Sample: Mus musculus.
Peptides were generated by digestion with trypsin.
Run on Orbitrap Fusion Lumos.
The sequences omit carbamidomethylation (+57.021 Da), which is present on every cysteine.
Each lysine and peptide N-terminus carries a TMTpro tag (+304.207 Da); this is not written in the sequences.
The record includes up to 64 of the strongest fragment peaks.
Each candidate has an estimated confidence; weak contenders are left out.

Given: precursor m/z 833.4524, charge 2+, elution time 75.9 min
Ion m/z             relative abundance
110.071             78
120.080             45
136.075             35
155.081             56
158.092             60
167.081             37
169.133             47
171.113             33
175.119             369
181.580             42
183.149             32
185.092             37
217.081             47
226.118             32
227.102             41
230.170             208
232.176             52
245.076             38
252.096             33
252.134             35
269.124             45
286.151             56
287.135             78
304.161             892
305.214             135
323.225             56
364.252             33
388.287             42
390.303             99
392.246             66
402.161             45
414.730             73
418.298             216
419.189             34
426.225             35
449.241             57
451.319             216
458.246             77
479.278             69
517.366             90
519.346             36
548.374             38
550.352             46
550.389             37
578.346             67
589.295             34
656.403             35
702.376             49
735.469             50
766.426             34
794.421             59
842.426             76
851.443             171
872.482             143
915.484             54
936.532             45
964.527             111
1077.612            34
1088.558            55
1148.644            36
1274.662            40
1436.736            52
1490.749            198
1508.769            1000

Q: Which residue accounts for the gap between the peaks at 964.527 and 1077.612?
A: Peak-to-peak difference 113.085; matches leucine or isoleucine (L/I), residue mass 113.084.

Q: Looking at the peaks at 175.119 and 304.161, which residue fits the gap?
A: For a gap of 129.042, the match is glutamate (E), with residue mass 129.043.

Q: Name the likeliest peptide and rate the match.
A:
1) SSVSEGILAVDER	confident, 99%

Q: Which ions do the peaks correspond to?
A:
175.119,y1
304.161,y2
419.189,y3
589.295,y5
702.376,y6
872.482,y8
1088.558,y10
1274.662,y12
392.246,b1
479.278,b2
578.346,b3
794.421,b5
851.443,b6
964.527,b7
1077.612,b8
1148.644,b9
158.092,y1-NH3
286.151,y2-H2O
287.135,y2-NH3
402.161,y3-NH3
364.252,a1
550.352,a3
766.426,a5
936.532,a7
171.113,GI internal
217.081,SE internal
245.076,DE internal
305.214,cleaved tag

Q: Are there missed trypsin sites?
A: Missed sites: 0.

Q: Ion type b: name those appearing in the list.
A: b1, b2, b3, b5, b6, b7, b8 and b9.

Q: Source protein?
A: Conserved oligomeric Golgi complex subunit 2 (Cog2, Q921L5), residues 104 to 116.